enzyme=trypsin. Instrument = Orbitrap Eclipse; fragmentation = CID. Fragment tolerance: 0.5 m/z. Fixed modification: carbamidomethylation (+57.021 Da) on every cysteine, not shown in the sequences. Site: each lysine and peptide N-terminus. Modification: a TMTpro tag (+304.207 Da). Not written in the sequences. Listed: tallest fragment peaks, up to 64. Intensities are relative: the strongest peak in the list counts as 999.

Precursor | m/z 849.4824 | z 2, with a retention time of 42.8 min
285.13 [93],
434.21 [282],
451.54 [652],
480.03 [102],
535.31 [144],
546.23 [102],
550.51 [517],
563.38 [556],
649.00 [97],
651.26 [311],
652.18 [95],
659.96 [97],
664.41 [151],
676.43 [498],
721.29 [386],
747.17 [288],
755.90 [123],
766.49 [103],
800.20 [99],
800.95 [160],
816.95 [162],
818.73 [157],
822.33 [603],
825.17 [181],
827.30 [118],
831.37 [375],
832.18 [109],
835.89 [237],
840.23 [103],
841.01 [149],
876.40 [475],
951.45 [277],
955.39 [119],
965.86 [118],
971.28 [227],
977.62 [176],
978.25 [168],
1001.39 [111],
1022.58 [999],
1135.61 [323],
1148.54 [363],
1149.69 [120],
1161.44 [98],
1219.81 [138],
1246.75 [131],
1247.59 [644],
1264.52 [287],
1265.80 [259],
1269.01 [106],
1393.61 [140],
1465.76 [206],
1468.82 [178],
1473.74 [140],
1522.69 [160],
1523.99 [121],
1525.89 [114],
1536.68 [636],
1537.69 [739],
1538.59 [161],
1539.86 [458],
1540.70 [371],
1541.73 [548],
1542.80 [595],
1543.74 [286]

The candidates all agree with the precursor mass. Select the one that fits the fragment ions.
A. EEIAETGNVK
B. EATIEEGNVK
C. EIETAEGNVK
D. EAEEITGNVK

A fits best.

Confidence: 0.99
Ions assigned:
451.54: y1 +K
550.51: y2 +V
664.41: y3 +N
721.29: y4 +G
822.33: y5 +T
951.45: y6 +E
1022.58: y7 +A
1135.61: y8 +I
1264.52: y9 +E
434.21: b1 +E
563.38: b2 +E
676.43: b3 +I
747.17: b4 +A
876.40: b5 +E
977.62: b6 +T
1148.54: b8 +GN
1247.59: b9 +V
535.31: a2
1149.69: b8+i